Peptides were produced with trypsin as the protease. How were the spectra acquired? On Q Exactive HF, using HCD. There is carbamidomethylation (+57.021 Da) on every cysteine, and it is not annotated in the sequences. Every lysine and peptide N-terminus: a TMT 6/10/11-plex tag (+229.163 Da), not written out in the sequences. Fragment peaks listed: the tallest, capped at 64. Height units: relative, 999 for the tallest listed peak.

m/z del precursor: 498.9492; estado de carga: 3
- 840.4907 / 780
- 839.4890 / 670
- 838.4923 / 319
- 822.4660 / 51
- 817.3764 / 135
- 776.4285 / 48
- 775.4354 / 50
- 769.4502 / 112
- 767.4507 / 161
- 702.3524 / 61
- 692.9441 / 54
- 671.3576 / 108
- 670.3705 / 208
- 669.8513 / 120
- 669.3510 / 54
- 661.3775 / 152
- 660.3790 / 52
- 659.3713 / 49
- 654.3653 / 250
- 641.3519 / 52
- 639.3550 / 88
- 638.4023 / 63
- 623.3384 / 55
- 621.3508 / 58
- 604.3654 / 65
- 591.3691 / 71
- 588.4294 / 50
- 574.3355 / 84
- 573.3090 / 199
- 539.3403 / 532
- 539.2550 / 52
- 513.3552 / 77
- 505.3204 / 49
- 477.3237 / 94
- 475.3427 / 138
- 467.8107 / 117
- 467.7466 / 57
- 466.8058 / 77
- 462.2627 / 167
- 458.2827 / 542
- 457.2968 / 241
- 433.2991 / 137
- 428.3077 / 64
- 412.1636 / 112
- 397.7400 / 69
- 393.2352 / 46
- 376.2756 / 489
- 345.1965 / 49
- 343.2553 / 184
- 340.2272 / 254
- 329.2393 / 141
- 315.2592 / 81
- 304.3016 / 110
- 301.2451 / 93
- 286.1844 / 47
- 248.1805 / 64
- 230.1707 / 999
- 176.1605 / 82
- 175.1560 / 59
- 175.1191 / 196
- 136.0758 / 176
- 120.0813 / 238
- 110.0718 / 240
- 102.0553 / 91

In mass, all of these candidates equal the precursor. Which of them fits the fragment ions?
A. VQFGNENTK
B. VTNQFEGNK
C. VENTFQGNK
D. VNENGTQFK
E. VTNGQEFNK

The answer is VQFGNENTK, option A. b and y ions matched in the spectrum: 7 for A, 2 for B, 5 for C, 3 for D and 2 for E.

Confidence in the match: very high, 99%
Annotation:
ion	m/z
Imm-E	102.0553
Imm-F	120.0813
tag ion	230.1707
a1	301.2451
b1	329.2393
y1	376.2756
b2	457.2968
y2	477.3237
y3-NH3	574.3355
y3	591.3691
b3	604.3654
b5	775.4354